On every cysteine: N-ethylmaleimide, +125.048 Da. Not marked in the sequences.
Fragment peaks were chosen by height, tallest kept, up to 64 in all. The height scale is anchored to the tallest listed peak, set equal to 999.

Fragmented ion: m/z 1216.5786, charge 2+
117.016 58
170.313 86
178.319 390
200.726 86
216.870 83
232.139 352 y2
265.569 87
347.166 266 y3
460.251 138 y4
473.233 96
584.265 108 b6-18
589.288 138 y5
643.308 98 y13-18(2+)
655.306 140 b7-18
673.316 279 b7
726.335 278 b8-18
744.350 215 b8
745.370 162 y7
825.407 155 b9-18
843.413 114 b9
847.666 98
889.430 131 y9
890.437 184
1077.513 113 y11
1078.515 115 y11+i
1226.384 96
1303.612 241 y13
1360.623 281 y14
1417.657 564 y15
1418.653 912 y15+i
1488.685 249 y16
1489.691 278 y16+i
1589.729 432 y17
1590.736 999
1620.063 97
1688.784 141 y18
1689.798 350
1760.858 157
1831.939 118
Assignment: SIEGSQAAVTAGGPESTGSGVEIDGR (confidence 99%)
Peptide ends: one end was not made by the enzyme

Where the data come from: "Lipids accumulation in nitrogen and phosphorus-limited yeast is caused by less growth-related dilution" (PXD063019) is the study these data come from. The study's record names Yarrowia lipolytica and Rhodotorula toruloides. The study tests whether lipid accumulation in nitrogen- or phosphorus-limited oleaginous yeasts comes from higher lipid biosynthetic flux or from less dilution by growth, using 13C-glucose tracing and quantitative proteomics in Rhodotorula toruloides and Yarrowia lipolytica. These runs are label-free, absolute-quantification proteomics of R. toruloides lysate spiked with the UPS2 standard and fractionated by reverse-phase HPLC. The sample: strain: IFO0880; material: cells; method: label-free data-dependent acquisition, Orbitrap Fusion Lumos. Digestion enzyme: trypsin. Fragmentation was carried out by HCD.